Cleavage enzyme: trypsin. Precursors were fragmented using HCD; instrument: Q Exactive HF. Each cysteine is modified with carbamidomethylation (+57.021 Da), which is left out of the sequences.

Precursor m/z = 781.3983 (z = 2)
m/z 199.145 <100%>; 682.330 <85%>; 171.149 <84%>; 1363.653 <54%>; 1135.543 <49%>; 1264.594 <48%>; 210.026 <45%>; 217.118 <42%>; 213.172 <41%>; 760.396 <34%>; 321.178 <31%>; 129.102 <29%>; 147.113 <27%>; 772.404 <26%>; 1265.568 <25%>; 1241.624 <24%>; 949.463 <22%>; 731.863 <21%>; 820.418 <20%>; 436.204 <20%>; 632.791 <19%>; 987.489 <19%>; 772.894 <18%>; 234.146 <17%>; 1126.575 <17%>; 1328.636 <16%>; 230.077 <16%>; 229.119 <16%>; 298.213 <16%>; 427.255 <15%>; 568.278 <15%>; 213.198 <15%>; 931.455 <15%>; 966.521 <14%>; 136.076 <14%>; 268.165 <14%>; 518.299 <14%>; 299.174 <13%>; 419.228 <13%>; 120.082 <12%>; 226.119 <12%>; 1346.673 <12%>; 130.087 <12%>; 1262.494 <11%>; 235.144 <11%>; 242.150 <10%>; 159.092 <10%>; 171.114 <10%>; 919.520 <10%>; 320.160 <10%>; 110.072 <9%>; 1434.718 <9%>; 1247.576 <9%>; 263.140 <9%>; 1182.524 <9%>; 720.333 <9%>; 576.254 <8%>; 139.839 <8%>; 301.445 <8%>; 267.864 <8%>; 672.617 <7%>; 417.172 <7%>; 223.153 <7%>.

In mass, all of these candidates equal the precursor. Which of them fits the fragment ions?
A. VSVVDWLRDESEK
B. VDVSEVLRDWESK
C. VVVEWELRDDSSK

VVVEWELRDDSSK, listed as C. Totals of matched b and y ions: 2 for A, 4 for B and 18 for C.

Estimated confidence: 0.99
Fragment ions: 147.113 is y1 | 234.146 is y2 | 321.178 is y3 | 436.204 is y4 | 820.418 is y7 | 949.463 is y8 | 1135.543 is y9 | 568.278 is y9 2+ | 1264.594 is y10 | 632.791 is y10 2+ | 1363.653 is y11 | 682.330 is y11 2+ | 731.863 is y12 2+ | 199.145 is b2 | 298.213 is b3 | 427.255 is b4 | 1241.624 is b10 | 1328.636 is b11 | 129.102 is y1-H2O | 130.087 is y1-NH3 | 217.118 is y2-NH3 | 931.455 is y8-H2O | 171.149 is a2 | 772.404 is p-H2O 2+ | 772.894 is p-NH3 2+ | 229.119 is int(VE) | 159.092 is imm. W